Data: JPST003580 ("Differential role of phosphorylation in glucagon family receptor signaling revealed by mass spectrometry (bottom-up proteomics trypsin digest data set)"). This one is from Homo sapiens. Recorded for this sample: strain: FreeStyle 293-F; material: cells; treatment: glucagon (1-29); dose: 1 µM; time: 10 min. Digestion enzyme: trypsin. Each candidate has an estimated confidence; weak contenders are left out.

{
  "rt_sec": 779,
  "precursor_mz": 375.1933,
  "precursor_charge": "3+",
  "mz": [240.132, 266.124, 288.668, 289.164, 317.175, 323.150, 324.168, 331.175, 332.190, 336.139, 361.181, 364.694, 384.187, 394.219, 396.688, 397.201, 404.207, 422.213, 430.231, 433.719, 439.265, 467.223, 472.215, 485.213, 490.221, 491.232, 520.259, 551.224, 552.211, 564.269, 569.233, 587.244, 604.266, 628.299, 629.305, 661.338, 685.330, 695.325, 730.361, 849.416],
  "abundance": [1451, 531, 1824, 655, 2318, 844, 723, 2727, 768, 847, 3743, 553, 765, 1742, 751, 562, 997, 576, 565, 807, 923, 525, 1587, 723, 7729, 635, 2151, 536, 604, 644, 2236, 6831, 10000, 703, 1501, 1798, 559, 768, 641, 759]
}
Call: (cam)-YLAEVASGEK [very low, 35%]
Ions assigned: nothing assigned